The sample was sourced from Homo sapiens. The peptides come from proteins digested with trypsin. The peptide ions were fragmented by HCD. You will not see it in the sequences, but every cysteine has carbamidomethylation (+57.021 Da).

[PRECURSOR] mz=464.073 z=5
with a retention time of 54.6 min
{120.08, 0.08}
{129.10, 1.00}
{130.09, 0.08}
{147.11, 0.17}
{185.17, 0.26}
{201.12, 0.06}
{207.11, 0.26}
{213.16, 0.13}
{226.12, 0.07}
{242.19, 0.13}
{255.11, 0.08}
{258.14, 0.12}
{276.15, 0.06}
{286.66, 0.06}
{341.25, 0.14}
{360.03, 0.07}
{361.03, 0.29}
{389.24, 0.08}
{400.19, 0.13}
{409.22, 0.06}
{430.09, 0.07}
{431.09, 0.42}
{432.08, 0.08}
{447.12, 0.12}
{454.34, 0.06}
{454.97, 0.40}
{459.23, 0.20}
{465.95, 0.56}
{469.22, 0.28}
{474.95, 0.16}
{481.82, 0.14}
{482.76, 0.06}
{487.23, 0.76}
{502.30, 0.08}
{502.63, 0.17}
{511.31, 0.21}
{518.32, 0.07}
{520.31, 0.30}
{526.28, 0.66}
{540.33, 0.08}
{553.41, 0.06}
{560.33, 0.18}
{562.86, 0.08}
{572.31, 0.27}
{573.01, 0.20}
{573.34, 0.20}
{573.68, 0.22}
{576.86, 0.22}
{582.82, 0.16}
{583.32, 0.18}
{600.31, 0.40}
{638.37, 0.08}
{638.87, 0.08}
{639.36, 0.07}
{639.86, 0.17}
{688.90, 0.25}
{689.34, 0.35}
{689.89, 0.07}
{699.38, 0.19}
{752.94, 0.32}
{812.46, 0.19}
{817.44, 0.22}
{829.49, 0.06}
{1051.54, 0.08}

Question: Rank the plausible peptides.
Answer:
* DRAGSIVLKVLISFKANDIEK (0.99)

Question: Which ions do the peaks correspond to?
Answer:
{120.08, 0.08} F immonium
{129.10, 1.00} y1-H2O
{130.09, 0.08} y1-NH3
{147.11, 0.17} y1
{185.17, 0.26} IV-CO internal
{201.12, 0.06} SI internal
{207.11, 0.26} none
{213.16, 0.13} IV internal
{226.12, 0.07} none
{242.19, 0.13} LK internal
{255.11, 0.08} b2-NH3
{258.14, 0.12} y2-H2O
{276.15, 0.06} y2
{286.66, 0.06} none
{341.25, 0.14} VLK internal
{360.03, 0.07} none
{361.03, 0.29} none
{389.24, 0.08} y3
{400.19, 0.13} b4
{409.22, 0.06} y7^2
{430.09, 0.07} none
{431.09, 0.42} none
{432.08, 0.08} none
{447.12, 0.12} none
{454.34, 0.06} IVLK internal
{454.97, 0.40} none
{459.23, 0.20} a5
{465.95, 0.56} none
{469.22, 0.28} b5-H2O
{474.95, 0.16} none
{481.82, 0.14} none
{482.76, 0.06} y8^2
{487.23, 0.76} b5
{502.30, 0.08} y13^3
{502.63, 0.17} none
{511.31, 0.21} b10-H2O^2
{518.32, 0.07} none
{520.31, 0.30} b10^2
{526.28, 0.66} y9^2
{540.33, 0.08} none
{553.41, 0.06} none
{560.33, 0.18} none
{562.86, 0.08} none
{572.31, 0.27} a6
{573.01, 0.20} y15^3
{573.34, 0.20} none
{573.68, 0.22} none
{576.86, 0.22} b11^2
{582.82, 0.16} y10^2
{583.32, 0.18} y10^2+i
{600.31, 0.40} b6
{638.37, 0.08} none
{638.87, 0.08} none
{639.36, 0.07} y11^2
{639.86, 0.17} none
{688.90, 0.25} y12^2
{689.34, 0.35} y6
{689.89, 0.07} none
{699.38, 0.19} b7
{752.94, 0.32} y13^2
{812.46, 0.19} b8
{817.44, 0.22} y7
{829.49, 0.06} none
{1051.54, 0.08} y9